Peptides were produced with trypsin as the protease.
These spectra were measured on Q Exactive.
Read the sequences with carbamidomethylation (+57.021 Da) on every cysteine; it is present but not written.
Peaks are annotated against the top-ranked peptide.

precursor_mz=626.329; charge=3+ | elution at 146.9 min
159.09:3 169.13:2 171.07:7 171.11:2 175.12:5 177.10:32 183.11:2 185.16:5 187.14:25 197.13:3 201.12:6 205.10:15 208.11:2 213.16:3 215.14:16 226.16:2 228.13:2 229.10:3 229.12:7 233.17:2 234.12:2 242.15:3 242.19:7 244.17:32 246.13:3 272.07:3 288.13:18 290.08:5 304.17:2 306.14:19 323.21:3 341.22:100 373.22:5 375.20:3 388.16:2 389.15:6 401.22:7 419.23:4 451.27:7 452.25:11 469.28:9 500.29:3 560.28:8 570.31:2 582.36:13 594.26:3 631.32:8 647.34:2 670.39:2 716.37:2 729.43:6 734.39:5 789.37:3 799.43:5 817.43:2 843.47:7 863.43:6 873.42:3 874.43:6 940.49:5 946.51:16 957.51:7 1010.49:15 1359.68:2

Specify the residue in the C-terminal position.
Residue: lysine (K).

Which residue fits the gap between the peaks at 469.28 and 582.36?
A gap of 113.08 fits leucine or isoleucine (L/I), residue mass 113.08.

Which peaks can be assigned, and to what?
| m/z | ion |
|---|---|
| 244.17 | y2 +PK |
| 341.22 | y3 +P |
| 171.11 | y3^2 |
| 469.28 | y4 +Q |
| 582.36 | y5 +I |
| 729.43 | y6 +F |
| 843.47 | y7 +N |
| 957.51 | y8 +N |
| 1359.68 | y11 +ECL |
| 205.10 | b2 +GF |
| 306.14 | b3 +T |
| 419.23 | b4 +L |
| 647.34 | b6 +VE |
| 226.16 | y2-H2O |
| 323.21 | y3-H2O |
| 451.27 | y4-H2O |
| 452.25 | y4-NH3 |
| 940.49 | y8-NH3 |
| 288.13 | b3-H2O |
| 401.22 | b4-H2O |
| 500.29 | b5-H2O |
| 789.37 | b7-H2O |
| 177.10 | a2 |
| 185.16 | internal-LV-CO |
| 187.14 | internal-TL-CO |
| 197.13 | internal-TL-H2O |
| 201.12 | internal-VE-CO |
| 213.16 | internal-LV |
| 215.14 | internal-TL |
| 228.13 | internal-LN |
| 229.10 | internal-NN |
| 229.12 | internal-VE |
| 242.15 | internal-IQ |
| 272.07 | internal-EC-H2O |
| 290.08 | internal-EC |
| 375.20 | internal-NFI |
| 388.16 | internal-CLN |
| 389.15 | internal-VEC |

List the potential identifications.
GFTLVECLNNFIQPPK (0.99)

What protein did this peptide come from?
Translation elongation factor alpha (THAPSDRAFT_41829, B8C995, Thalassiosira pseudonana), residues 231 to 246.

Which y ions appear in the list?
y2, y3, y4, y5, y6, y7, y8 and y11.